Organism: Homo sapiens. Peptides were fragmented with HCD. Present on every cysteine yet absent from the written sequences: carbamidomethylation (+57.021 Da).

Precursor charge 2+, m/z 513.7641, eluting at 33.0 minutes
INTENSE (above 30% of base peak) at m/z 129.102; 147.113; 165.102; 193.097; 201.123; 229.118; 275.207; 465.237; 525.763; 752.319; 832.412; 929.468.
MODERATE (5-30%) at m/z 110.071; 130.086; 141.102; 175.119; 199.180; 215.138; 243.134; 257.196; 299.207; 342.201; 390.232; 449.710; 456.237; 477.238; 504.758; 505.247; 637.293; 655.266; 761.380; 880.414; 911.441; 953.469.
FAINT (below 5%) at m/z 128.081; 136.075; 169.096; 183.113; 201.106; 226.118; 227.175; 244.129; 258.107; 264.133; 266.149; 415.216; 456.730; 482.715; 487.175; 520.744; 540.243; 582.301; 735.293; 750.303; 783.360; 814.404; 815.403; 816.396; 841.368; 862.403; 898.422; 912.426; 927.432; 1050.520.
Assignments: 129.102 is y1-H2O, 130.086 is y1-NH3, 141.102 is PA-CO internal, 147.113 is y1, 169.096 is PA internal, 244.129 is DK internal, 257.196 is y2-H2O, 258.107 is QE internal, 266.149 is b3, 275.207 is y2, 390.232 is y3, 465.237 is y8++, 487.175 is NQED internal, 504.758 is precursor-H2O++, 505.247 is precursor-NH3++, 540.243 is PANQE internal, 637.293 is b6, 655.266 is PANQED internal, 735.293 is b7-NH3, 752.319 is b7, 761.380 is y6, 814.404 is y7-H2O, 832.412 is y7, 862.403 is b8-H2O, 880.414 is b8, 929.468 is y8
Best candidate: PPANQEDKK
How sure: 0.99
Chemical formula: C43H71N13O16; Calculated mass: 1025.5142 Da; Protein: Nucleoplasmin-2 (NPM2, Q86SE8); Taxon: Homo sapiens; Measured neutral mass: 1025.514 Da; Order not shown by the fragments: N4-E6